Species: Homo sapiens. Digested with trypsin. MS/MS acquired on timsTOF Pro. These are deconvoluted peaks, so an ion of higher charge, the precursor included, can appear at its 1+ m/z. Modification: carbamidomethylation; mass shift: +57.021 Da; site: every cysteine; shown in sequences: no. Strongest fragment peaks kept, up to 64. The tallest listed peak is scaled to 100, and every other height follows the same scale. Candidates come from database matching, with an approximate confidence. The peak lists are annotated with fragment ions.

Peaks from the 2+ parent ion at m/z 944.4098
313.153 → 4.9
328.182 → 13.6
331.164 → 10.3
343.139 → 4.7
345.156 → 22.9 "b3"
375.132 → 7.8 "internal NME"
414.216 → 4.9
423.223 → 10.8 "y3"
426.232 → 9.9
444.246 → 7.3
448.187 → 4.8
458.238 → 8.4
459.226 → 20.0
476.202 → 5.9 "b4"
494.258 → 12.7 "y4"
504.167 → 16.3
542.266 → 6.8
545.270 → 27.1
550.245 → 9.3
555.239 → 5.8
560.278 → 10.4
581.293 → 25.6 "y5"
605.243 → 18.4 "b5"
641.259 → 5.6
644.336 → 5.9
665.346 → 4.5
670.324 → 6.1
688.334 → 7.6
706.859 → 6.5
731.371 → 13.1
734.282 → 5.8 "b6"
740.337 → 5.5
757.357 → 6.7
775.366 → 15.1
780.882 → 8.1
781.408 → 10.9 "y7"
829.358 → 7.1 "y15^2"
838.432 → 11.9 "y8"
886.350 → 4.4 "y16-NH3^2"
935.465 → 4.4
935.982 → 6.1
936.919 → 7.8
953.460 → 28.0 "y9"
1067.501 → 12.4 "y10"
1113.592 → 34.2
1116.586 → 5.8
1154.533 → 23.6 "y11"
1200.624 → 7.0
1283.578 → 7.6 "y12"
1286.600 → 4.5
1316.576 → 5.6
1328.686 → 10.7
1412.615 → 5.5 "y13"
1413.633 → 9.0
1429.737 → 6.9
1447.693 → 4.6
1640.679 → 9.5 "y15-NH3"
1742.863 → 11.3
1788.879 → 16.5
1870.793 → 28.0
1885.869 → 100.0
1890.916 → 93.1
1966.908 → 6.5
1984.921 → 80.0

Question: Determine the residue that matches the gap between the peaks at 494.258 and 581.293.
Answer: For a gap of 87.035, the match is serine (S), with residue mass 87.032.

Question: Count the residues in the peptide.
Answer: A total of 17 residues.

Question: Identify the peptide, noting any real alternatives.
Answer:
1) VMNMEESNN(+0.98)GSLSAEFK (prob. 98%)

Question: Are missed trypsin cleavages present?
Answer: Missed cleavages: none.